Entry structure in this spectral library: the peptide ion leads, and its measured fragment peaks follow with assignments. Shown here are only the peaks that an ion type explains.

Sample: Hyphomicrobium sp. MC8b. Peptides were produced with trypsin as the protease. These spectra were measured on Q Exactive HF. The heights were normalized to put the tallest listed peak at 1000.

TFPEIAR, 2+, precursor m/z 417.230
70.066;606 = imm(P)
74.061;54 = a1
84.045;12 = imm(E-H2O)
86.097;60 = imm(L/I)
112.088;17 = imm(R-NH3)
120.081;308 = imm(F)
158.095;66 = y1-NH3
175.119;200 = y1
199.108;153 = int(PE-CO)
221.129;1000 = a2
227.103;264 = int(PE)
229.129;60 = y2-NH3
246.157;53 = y2
249.123;39 = b2
293.171;219 = y5²⁺
340.185;76 = int(PEI)
342.214;49 = y3-NH3
359.240;341 = y3
470.273;46 = y4-H2O
488.283;364 = y4
568.306;44 = y5-NH3
585.335;603 = y5
ID confidence: near certain, 99%